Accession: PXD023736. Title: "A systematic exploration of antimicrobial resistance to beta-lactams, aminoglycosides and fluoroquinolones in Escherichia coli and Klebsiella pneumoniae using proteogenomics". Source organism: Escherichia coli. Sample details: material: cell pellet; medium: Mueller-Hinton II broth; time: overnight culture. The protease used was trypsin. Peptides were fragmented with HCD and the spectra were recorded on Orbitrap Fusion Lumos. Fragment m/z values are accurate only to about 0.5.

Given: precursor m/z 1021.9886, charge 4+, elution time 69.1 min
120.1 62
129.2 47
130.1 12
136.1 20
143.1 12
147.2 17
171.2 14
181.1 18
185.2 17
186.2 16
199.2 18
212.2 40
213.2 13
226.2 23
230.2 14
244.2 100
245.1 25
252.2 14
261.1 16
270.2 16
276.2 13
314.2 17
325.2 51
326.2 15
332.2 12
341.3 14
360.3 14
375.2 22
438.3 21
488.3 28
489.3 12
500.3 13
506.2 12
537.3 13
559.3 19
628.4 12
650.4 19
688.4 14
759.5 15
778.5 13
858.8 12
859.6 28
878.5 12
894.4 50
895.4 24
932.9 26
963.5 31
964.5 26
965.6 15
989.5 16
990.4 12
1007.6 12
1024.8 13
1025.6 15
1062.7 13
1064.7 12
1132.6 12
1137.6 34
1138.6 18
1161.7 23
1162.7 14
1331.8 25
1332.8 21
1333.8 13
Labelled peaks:
mz,ion
147.2,y1 +K
261.1,y2 +N
375.2,y3 +N
488.3,y4 +L
559.3,y5 +A
688.4,y6 +E
759.5,y7 +A
963.5,y9 +GF
1062.7,y10 +V
1331.8,y13 +PTA
143.1,b2 +AA
500.3,b5 +DNK
628.4,b6 +K
859.6,b15++
932.9,b16++ +F
989.5,b17++ +L
129.2,y1-H2O
244.2,y2-NH3
230.2,a3
120.1,immonium F
489.3,y4 M+1
1332.8,y13 M+1
Top hit: AADNKKPVN[+0.9840]SWTC[+57.0215]EDFLAVDESFQPTAVGFAEALNNK 0.30; else AADNKKPVNSWTC[+57.0215]EDFLAVDESFQPTAVGFAEALNNK picked at isotope +1 0.20; else AADNKKPVNSWTC[+57.0215]EDFLAVDESFQ[+0.9840]PTAVGFAEALNNK 0.10; else none of these 0.40
Precursor neutral mass: 4083.925 Da